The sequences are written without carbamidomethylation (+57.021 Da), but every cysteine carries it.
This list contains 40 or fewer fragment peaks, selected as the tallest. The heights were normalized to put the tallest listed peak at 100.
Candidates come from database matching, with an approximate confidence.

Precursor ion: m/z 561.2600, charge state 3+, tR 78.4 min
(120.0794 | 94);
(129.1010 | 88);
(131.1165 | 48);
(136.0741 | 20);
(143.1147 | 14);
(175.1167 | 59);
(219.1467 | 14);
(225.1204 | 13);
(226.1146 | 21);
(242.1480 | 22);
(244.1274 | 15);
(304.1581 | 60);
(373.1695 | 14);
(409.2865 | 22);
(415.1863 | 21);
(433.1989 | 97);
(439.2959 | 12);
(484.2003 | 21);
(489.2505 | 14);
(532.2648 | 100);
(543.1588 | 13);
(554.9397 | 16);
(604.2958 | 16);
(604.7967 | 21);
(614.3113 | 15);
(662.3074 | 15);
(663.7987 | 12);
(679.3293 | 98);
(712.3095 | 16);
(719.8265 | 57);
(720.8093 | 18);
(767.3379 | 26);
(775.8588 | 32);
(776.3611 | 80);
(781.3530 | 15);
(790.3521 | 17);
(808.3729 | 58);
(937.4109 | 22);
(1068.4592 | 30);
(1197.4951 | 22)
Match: LQDKEMEEFVEER, probability 90%
Molecular formula: C71H112N18O27S
Theoretical neutral mass: 1680.7665 Da
Precursor error: -4.9 ppm
Backbone bonds with an ion: 10 of 12
Order not shown by the fragments: L1-Q2, D3-K4
Labelled peaks: y1+ 175.1167; y2+ 304.1581; y3+ 433.1989; y4+ 532.2648; y5+ 679.3293; y6+ 808.3729; y7+ 937.4109; y8+ 1068.4592; y9+ 1197.4951; y11++ 720.8093; b2+ 242.1480; b5+ 614.3113; y3-H2O+ 415.1863; y5-NH3+ 662.3074; b2-NH3+ 225.1204; internal DK 244.1274; internal DKE 373.1695; imm(F) 120.0794

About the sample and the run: Sample conditions: organism: Nicotiana benthamiana. Protease: trypsin. Run on Orbitrap Exploris 480, fragmented with HCD.